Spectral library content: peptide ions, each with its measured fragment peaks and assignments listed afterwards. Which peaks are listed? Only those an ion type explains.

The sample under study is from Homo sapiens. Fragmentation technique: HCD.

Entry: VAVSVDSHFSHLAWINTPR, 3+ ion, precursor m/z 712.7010
120.081	30	Imm-F
143.118	70	a2
171.113	100	b2
175.119	37	y1
240.134	16	int. AVS-H2O
255.145	17	y2-NH3
258.144	18	int. AVS
272.172	20	y2
339.202	27	b4-H2O
340.124	18	int. DSH
487.261	26	y4
600.344	33	y5
786.425	50	y6
840.914	27	y14(2+)
857.464	86	y7
933.963	59	y16(2+)
970.547	51	y8
1107.599	32	y9
1341.705	47	y11
Estimated probability: 0.99

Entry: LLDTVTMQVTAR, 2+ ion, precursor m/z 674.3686
101.071	4	Imm-Q
173.128	5	int. TV-CO
175.119	12	y1
183.114	3	int. TV-H2O
189.087	4	int. DT-CO
199.071	4	int. DT-H2O
199.180	71	a2
201.123	7	int. TV
217.082	12	int. DT
227.176	27	b2
229.118	2	int. LD
246.156	6	y2
298.140	9	int. DTV-H2O
312.155	8	int. LDT-H2O
316.151	5	int. DTV
330.167	7	int. LDT
342.203	14	b3
347.203	10	y3
415.254	2	a4
425.238	11	b4-H2O
429.237	7	int. LDTV
443.250	9	b4
446.271	10	y4
460.226	2	int. VTMQ
494.766	5	y9-H2O(2+)
524.303	2	b5-H2O
574.332	14	y5
705.371	24	y6
789.386	1	y7-NH3
806.419	100	y7
905.487	29	y8
1006.535	26	y9
1103.559	8	y10-H2O
1104.545	6	y10-NH3
1121.561	77	y10
1234.637	4	y11
Estimated probability: 0.99